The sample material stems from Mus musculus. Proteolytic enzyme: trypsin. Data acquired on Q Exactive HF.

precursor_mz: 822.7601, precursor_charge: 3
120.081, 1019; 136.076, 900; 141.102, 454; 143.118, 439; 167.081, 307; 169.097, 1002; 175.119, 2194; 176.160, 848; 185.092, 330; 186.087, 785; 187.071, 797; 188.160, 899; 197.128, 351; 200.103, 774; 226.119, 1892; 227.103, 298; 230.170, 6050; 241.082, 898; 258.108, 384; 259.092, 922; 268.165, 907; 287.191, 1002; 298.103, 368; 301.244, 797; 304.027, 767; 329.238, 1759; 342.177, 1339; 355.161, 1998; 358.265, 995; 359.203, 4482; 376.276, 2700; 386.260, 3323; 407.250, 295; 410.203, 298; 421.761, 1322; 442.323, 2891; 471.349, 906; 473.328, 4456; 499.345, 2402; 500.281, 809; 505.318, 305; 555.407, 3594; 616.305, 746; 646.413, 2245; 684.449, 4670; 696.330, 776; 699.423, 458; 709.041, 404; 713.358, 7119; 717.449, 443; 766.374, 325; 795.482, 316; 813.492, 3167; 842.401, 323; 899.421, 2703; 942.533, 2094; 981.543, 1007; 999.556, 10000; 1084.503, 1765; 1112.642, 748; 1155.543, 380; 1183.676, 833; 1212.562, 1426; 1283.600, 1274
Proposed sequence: [+229.1629]-VLLEEEGLAAGAGQGEPQEPSR, probability 99%
Modified residues: a TMT 6/10/11-plex tag on the N-terminus; Chemical formula: C102[13C]4H173N28[15N]O38; Precursor error: -0.7 ppm; Explained intensity: 70%; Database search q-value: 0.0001; Source protein: 182 kDa tankyrase-1-binding protein (Tnks1bp1, P58871); Protein positions: 1470-1491; Organism: Mus musculus; Observed mass: 2465.258 Da
Fragment ions: 175.119 (y1), 359.203 (y3), 616.305 (y5), 713.358 (y6), 842.401 (y7), 899.421 (y8), 1084.503 (y10), 1155.543 (y11), 1212.562 (y12), 1283.600 (y13), 329.238 (b1), 442.323 (b2), 555.407 (b3), 684.449 (b4), 813.492 (b5), 942.533 (b6), 999.556 (b7), 1112.642 (b8), 1183.676 (b9), 342.177 (y3-NH3), 696.330 (y6-NH3), 795.482 (b5-H2O), 981.543 (b7-H2O), 301.244 (a1), 167.081 (PS-H2O internal), 185.092 (PS internal), 186.087 (GQ internal), 187.071 (EG internal), 200.103 (AAG internal), 226.119 (PQ internal), 227.103 (EP internal), 241.082 (EE-H2O internal), 258.108 (QE internal), 259.092 (EE internal), 355.161 (EPQ internal), 230.170 (tag ion)